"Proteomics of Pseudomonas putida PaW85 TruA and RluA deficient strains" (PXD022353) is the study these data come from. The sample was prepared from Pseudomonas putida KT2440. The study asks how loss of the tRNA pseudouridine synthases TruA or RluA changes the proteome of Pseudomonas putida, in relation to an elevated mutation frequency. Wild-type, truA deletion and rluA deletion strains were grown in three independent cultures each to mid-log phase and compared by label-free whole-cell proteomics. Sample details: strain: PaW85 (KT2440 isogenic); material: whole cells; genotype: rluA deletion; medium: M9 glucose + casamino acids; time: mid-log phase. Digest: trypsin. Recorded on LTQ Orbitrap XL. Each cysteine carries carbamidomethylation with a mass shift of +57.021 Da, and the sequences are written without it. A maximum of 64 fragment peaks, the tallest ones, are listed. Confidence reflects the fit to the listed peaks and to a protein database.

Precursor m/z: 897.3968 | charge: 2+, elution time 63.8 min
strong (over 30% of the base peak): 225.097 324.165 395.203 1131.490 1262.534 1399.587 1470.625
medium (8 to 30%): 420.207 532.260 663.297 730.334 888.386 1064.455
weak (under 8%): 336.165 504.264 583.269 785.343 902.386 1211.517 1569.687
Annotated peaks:
- b2, 225.097
- b3, 324.165
- y13, 1470.625
- y12, 1399.587
- b4, 395.203
- y11, 1262.534
- y10, 1131.490
- y4, 420.207
- y6, 730.334
- b5, 532.260
- b6, 663.297
- prec-H2O^2+, 888.386
- b10, 1064.455
- a5, 504.264
- y5, 583.269
- y14^2+, 785.343
- b11, 1211.517
- y8, 902.386
- y14, 1569.687
Candidate: SHVAHMTQGDFYGSEK
How sure: 99%
Modifications: none
Elemental formula: C77H112N22O26S
Theoretical neutral mass: 1792.7839 Da
Precursor mass error: -2.7 ppm
Matched intensity: 99%
From protein: Isocitrate dehydrogenase [NADP] (idh, Q88FS1)
Species: Pseudomonas putida
Order not shown by the fragments: S1-H2, T7-Q8, G9-D10, G13-K16